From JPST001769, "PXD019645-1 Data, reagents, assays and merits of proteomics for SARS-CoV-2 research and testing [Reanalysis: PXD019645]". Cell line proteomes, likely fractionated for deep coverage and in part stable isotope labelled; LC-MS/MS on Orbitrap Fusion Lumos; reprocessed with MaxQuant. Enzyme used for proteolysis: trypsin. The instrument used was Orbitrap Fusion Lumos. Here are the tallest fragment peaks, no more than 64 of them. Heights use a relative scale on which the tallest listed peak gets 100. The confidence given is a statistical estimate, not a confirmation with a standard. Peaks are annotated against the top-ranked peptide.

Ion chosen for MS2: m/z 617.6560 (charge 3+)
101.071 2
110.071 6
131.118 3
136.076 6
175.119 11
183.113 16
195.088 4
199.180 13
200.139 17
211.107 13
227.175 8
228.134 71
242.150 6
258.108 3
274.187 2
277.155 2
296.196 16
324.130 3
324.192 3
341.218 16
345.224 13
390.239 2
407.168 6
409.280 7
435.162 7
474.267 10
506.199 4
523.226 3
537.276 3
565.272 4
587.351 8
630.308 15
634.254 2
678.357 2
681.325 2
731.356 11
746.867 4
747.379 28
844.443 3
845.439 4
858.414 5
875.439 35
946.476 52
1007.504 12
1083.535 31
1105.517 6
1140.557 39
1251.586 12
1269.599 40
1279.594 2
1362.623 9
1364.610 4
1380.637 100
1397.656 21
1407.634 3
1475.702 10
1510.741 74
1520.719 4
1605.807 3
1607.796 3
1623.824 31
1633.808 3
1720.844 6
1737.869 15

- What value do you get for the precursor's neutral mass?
  1849.946 Da, where the mass equals 3 times (m/z − 1.00728).

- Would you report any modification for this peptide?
  Yes. On the peptide: carbamidomethylation on C11.

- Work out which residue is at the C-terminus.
  Arginine [R].

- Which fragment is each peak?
  m/z 175.119: y1 +R
m/z 274.187: y2 +V
m/z 345.224: y3 +A
m/z 474.267: y4 +E
m/z 587.351: y5 +L
m/z 747.379: y6 +C[Carbamidomethyl]
m/z 875.439: y7 +Q
m/z 946.476: y8 +A
m/z 1083.535: y9 +H
m/z 1140.557: y10 +G
m/z 1269.599: y11 +E
m/z 1397.656: y12 +Q
m/z 1510.741: y13 +L
m/z 1623.824: y14 +I
m/z 1737.869: y15 +N
m/z 228.134: b2 +LN
m/z 341.218: b3 +I
m/z 858.414: y7-NH3
m/z 1251.586: y11-H2O
m/z 1380.637: y12-NH3
m/z 746.867: y13-H2O 2+
m/z 1605.807: y14-H2O
m/z 1720.844: y15-NH3
m/z 211.107: b2-NH3
m/z 324.192: b3-NH3
m/z 200.139: a2
m/z 195.088: int(GH)
m/z 199.180: int(IL-CO)
m/z 227.175: int(IL)
m/z 242.150: int(LQ)
m/z 258.108: int(QE)
m/z 324.130: int(EGH)
m/z 101.071: immonium Q
m/z 110.071: immonium H

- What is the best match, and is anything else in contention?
  LNILQEGHAQC[Carbamidomethyl]LEAVR
How sure: confident, 99%

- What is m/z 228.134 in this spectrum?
  The ion at m/z 228.134 is b2, corresponding to the first 2 residues (LN), charge 1+.